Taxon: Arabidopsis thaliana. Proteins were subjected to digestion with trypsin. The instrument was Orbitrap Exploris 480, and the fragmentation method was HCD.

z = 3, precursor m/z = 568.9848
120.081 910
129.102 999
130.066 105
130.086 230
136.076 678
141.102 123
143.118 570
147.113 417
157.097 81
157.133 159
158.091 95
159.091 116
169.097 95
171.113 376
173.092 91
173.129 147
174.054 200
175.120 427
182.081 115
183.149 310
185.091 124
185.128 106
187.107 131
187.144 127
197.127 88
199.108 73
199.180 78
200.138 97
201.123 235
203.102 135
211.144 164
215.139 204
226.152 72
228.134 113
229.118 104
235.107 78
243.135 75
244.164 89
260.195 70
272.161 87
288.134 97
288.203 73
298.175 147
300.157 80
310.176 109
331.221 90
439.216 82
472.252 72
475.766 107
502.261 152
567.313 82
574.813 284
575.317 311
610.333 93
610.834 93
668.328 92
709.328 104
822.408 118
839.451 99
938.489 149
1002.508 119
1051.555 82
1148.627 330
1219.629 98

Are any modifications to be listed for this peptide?
No reportable modification.

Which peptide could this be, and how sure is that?
VATTLAPLEEIKEYK - 99%

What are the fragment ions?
[(147.11, "y1"), (310.18, "y2"), (439.22, "y3"), (567.31, "y4"), (938.49, "y7"), (1148.63, "y9"), (574.81, "y9++"), (610.33, "y10++"), (171.11, "b2"), (272.16, "b3"), (129.10, "y1-H2O"), (130.09, "y1-NH3"), (143.12, "a2"), (244.16, "a3"), (136.08, "imm. Y"), (575.32, "y9++ isotope"), (610.83, "y10++ isotope")]

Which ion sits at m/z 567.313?
Peak m/z 567.313 -> y4: the last 4 residues (KEYK), charge 1+.

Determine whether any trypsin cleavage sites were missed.
1 missed: after K12.

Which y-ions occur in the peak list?
y1, y2, y3, y4, y7, y9 and y10.